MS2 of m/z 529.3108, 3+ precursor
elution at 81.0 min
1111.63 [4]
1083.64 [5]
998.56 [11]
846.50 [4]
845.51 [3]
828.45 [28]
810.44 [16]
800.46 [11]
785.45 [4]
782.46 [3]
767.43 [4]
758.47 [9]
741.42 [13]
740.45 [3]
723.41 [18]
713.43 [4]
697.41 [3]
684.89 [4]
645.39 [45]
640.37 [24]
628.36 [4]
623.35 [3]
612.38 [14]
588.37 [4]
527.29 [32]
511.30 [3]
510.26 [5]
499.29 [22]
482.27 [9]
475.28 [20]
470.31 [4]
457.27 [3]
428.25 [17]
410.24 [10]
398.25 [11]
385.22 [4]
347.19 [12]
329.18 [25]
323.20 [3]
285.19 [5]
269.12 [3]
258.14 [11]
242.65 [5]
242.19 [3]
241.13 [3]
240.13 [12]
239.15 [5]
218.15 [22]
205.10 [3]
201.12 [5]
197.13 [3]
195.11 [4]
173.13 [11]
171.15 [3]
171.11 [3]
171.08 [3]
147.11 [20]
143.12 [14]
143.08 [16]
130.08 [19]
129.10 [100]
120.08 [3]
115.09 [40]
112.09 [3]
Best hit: (+43.01)-VVRELTSLGLKEAK (confidence 90%)
Molecular formula: C69H124N20O22
Monoisotopic mass: 1584.9199 Da
Explained intensity: 84%
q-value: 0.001
Species: Streptomyces coelicolor
Neutral mass: 1584.911 Da
Order not shown by the fragments: V2-R3
Labelled peaks: 147.11 is y1 | 218.15 is y2 | 347.19 is y3 | 475.28 is y4 | 588.37 is y5 | 645.39 is y6 | 323.20 is y6++ | 758.47 is y7 | 845.51 is y8 | 143.08 is b1 | 398.25 is b3 | 527.29 is b4 | 640.37 is b5 | 741.42 is b6 | 828.45 is b7 | 998.56 is b9 | 1111.63 is b10 | 684.89 is b12++ | 129.10 is y1-H2O | 130.08 is y1-NH3 | 201.12 is y2-NH3 | 329.18 is y3-H2O | 457.27 is y4-H2O | 628.36 is y6-NH3 | 740.45 is y7-H2O | 713.43 is y13-H2O++ | 510.26 is b4-NH3 | 623.35 is b5-NH3 | 723.41 is b6-H2O | 810.44 is b7-H2O | 115.09 is a1 | 612.38 is a5 | 800.46 is a7 | 1083.64 is a10 | 143.12 is int LG-CO | 171.11 is int LG | 240.13 is int KE-H2O | 242.19 is int LK | 258.14 is int KE | 385.22 is int VRE | 428.25 is int GLKE | 112.09 is immonium R-NH3

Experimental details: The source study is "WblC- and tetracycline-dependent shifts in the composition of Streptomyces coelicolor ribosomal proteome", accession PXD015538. The analysed material came from Streptomyces coelicolor A3(2). The study tests whether the antibiotic-responsive transcription factor WblC (WhiB7) changes the protein composition of ribosomes during tetracycline stress in Streptomyces coelicolor. 70S ribosome fractions from untreated wild type, tetracycline-treated wild type and tetracycline-treated ΔwblC cells were compared by label-free quantitative proteomics. Sample conditions: strain: A3(2); material: 70S ribosome fraction; genotype: wild type; treatment: untreated. Proteolytic enzyme: trypsin. Spectra were acquired by HCD fragmentation; the instrument was Q Exactive.